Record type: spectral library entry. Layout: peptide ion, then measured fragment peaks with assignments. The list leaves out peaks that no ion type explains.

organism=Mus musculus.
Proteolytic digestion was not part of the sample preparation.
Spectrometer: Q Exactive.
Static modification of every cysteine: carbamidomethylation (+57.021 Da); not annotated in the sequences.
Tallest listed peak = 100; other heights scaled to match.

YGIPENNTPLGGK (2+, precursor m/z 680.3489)
[102.0552:5] Imm-E
[129.1019:22] y(1)-H2O
[136.0753:8] Imm-Y
[143.1174:3] internal GI-CO
[171.1122:3] internal GI
[187.1072:12] y(2)-NH3
[199.1073:7] internal TP
[221.0913:10] b(2)
[227.1012:8] internal PE
[261.1553:6] y(3)
[268.1645:3] internal GIP
[312.1896:2] internal TPL
[334.1738:3] b(3)
[341.1435:2] internal PEN
[471.2916:17] y(5)
[504.7587:2] y(10)-H2O²⁺
[505.2521:5] y(10)-NH3²⁺
[556.2328:2] internal PENNT
[572.3428:2] y(6)
[671.3380:2] parent-H2O²⁺
[671.8285:2] parent-NH3²⁺
[686.3866:3] y(7)
[783.3960:2] y(8)-NH3
[800.4236:12] y(8)
[911.4504:1] y(9)-H2O
[929.4651:8] y(9)
[1008.5133:2] y(10)-H2O
[1009.4950:2] y(10)-NH3
[1026.5161:100] y(10)
[1139.6040:3] y(11)
[1213.5935:4] b(12)
Chance of being right: 0.99

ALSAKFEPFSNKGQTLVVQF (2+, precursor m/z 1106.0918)
[120.0809:17] Imm-F
[157.1335:9] a(2)
[185.1281:12] b(2)
[187.1433:5] internal TL-CO
[197.1283:3] internal TL-H2O
[200.1390:9] internal AK
[201.1233:7] internal LS
[215.1388:9] internal TL
[227.1015:5] internal EP
[228.1335:15] internal VQ
[254.1488:11] b(3)-H2O
[272.1599:8] b(3)
[276.1336:13] y(2)-H2O
[277.1167:16] y(2)-NH3
[287.1707:5] internal SAK
[294.1447:10] y(2)
[314.2078:5] internal TLV
[325.1859:20] b(4)-H2O
[343.1968:8] b(4)
[393.2120:6] y(3)
[471.2914:9] b(5)
[574.2979:4] internal PFSNK
[600.3495:13] b(6)-H2O
[618.3611:22] b(6)
[719.4102:4] a(7)
[729.3934:6] b(7)-H2O
[747.4024:59] b(7)
[844.4519:4] b(8)
[851.4456:4] b(16)-H2O²⁺
[951.0128:4] b(18)-NH3²⁺
[973.5089:9] b(9)-H2O
[991.5256:11] b(9)
[1078.5580:5] b(10)
[1320.6938:5] b(12)
[1447.7468:4] y(13)-NH3
[1464.7703:14] y(13)
[1505.7800:10] b(14)
[1740.8916:4] y(15)
[1790.9735:12] a(17)
[1800.9547:4] b(17)-H2O
[1801.9578:9] b(17)-NH3
[1818.9653:36] b(17)
[1918.0356:26] b(18)
[2028.0663:6] b(19)-H2O
[2046.0872:18] b(19)
[2211.1760:100] parent
Chance of being right: 0.99

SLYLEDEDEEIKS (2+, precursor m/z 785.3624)
[102.0549:7] Imm-E
[136.0753:100] Imm-Y
[173.1278:64] a(2)
[201.1226:39] b(2)
[217.0813:6] internal ED-CO
[234.1439:26] y(2)
[242.1850:6] internal IK
[245.0757:23] internal ED
[249.1587:30] internal LY-CO
[277.1538:14] internal LY
[346.1740:3] b(3)-H2O
[347.2276:6] y(3)
[356.1069:4] internal EDE-H2O
[358.1590:13] internal LED
[364.1851:37] b(3)
[372.1764:3] internal EEI
[374.1182:10] internal EDE
[406.1972:3] internal YLE
[476.2672:3] y(4)
[487.1974:5] internal LEDE
[489.1456:5] internal EDED
[587.2983:6] y(5)-H2O
[605.3116:7] y(5)
[720.3383:7] y(6)
[849.3789:9] y(7)
[964.4028:20] y(8)
[1075.4324:11] y(9)-H2O
[1093.4465:36] y(9)
[1206.5293:26] y(10)
[1369.5925:16] y(11)
Chance of being right: 0.99